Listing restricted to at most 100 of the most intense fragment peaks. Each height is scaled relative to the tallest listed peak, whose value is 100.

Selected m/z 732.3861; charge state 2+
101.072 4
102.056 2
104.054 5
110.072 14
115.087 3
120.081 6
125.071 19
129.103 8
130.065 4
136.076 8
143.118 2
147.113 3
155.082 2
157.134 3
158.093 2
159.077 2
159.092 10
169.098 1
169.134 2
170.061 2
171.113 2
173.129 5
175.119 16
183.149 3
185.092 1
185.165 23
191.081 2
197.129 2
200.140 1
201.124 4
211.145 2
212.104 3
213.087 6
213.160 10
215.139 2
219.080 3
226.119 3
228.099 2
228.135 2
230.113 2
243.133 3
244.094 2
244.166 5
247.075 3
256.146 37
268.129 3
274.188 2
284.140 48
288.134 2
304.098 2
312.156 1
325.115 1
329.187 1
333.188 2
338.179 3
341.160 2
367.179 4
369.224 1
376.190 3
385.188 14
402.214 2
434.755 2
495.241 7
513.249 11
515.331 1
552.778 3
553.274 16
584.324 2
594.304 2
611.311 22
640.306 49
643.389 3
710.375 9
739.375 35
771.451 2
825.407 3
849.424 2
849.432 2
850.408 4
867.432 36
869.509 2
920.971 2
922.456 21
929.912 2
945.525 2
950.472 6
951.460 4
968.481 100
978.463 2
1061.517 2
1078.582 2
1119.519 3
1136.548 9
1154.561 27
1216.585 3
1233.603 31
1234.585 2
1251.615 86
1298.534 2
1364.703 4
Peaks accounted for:
968.481  y9
1251.615  y11
640.306  y6
284.140  int. PW
256.146  int. PW-CO
867.432  y8
739.375  y7
1233.603  y11-H2O
1154.561  y10
185.165  a2
175.119  y1
553.274  y5
385.188  int. PWT
513.249  int. PWTQ
159.092  W immonium
213.160  b2
1136.548  y10-H2O
136.076  Y immonium
950.472  y9-H2O
367.179  int. PWT-H2O
101.072  Q immonium
1364.703  y12
850.408  y8-NH3
951.460  y9-NH3
338.179  y2
212.104  int. TQ-H2O
183.149  int. LP-CO
230.113  int. TQ
288.134  int. WT
159.077  int. GT
158.093  y1-NH3
1234.585  y11-NH3
211.145  int. LP
849.424  y8-H2O
228.135  int. QV
200.140  int. QV-CO
Candidate: VLPWTQVSGGTYR - very high
Modifications: none
Molecular formula: C67H102N18O19
Share of listed intensity explained: 72%
Cleavages seen: 10 of 12
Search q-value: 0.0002
Protein match: Major membrane protein I (mmpI3, A0ABY3YTV6)
Residues: 53-65

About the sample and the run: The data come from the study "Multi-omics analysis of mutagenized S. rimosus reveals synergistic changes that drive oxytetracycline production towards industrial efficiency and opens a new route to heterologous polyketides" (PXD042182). Species sampled: Streptomyces rimosus subsp. rimosus. Recorded for this sample: material: cells. The proteins had been digested by trypsin. Instrument: Q Exactive HF. Fragments with a clear isotope pattern were recalculated as singly charged ions.